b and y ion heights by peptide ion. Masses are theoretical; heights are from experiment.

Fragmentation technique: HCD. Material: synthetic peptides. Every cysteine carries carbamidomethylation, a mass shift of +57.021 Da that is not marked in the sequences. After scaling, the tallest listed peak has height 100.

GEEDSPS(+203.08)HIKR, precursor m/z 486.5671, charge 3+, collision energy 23
175.1190 [4] [y1]
187.0713 [56] [b2]
303.2139 [2] [y2]
316.1139 [5] [b3]
431.1409 [4] [b4]
470.7642 [16] [y6++]
514.2802 [17] [y7++]
518.1729 [3] [b5]
571.7936 [32] [y8++]
636.3149 [100] [y9++]
940.5211 [6] [y6]

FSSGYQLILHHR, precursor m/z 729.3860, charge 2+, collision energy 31
175.1190 [45] [y1]
235.1077 [14] [b2]
312.1779 [64] [y2]
379.1612 [5] [b4]
449.2368 [73] [y3]
458.7774 [5] [y7++]
540.3091 [14] [y8++]
562.3209 [100] [y4]
568.8198 [27] [y9++]
612.3358 [45] [y10++]
655.8518 [32] [y11++]
675.4049 [73] [y5]
783.3672 [5] [b7]
788.4890 [82] [y6]
916.5475 [77] [y7]
1079.6108 [23] [y8]
1136.6323 [23] [y9]
1223.6643 [23] [y10]
1310.6964 [14] [y11]

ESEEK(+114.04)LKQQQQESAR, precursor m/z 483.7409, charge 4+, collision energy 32
167.0977 [3] [y3++]
175.1190 [26] [y1]
217.0819 [8] [b2]
246.1561 [19] [y2]
333.1881 [86] [y3]
462.2307 [100] [y4]
543.7749 [13] [b8++]
551.7836 [5] [y9++]
590.2892 [63] [y5]
607.8042 [7] [b9++]
608.3256 [10] [y10++]
671.8335 [3] [b10++]
718.3478 [6] [y6]
830.3890 [4] [b6]
1086.5426 [3] [b8]